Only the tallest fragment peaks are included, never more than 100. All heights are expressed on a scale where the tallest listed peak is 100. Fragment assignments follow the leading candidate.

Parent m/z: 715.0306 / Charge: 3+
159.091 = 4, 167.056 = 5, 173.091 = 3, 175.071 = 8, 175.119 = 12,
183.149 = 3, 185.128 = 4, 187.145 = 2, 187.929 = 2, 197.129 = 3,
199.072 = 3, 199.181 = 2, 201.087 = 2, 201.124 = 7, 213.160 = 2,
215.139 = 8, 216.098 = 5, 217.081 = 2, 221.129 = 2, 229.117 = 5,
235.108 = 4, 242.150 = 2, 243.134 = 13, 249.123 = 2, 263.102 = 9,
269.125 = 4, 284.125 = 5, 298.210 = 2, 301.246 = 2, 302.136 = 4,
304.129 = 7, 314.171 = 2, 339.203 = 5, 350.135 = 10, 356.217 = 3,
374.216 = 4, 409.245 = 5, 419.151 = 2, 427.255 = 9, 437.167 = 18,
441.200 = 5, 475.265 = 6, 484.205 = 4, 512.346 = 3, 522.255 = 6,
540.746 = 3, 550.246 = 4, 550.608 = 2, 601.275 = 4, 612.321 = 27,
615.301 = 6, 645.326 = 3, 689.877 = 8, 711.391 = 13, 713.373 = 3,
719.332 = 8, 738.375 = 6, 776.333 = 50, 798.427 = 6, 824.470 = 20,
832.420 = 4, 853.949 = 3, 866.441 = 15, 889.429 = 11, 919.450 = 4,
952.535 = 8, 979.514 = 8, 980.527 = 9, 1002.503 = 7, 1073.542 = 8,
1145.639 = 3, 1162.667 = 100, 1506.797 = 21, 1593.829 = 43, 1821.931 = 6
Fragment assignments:
175.119 y1
374.216 y3
475.265 y4
612.321 y5
711.391 y6
824.470 y7
952.535 y8
1162.667 y10
689.877 y12++
1506.797 y14
1593.829 y15
853.949 y16++
1821.931 y17
175.071 b2
437.167 b4
550.246 b5
1145.639 y10-NH3
304.129 b3-H2O
419.151 b4-H2O
522.255 a5
199.072 SE-H2O internal
201.124 LS internal
213.160 LV internal
216.098 SGA internal
217.081 SE internal
229.117 DL internal
235.108 SF internal
242.150 LQ internal
263.102 FD internal
339.203 PLQ internal
350.135 SFD internal
Top candidate: SSFDLSGASEPLQLVHTQAR [confident]
Modified residues: none; Calculated mass: 2142.0705 Da; Precursor mass error: -0.3 ppm; Observed mass: 2142.070 Da; Order not fixed by the main ion series: G7-A8, S9-E10, P11-L12, Q18-A19

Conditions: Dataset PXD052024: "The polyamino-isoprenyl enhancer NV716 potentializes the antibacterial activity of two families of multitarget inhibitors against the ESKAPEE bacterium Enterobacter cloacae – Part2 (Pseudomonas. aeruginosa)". Species: Pseudomonas aeruginosa BWHPSA046. Sample details: strain: PAO1; material: total cell lysate; extract: streptavidin enrichment of desthiobiotin-clicked proteins. The protein sample was treated with trypsin for digestion. The instrument was Q Exactive Plus. Fragment peaks have been charge-reduced to 1+ wherever their charge could be determined.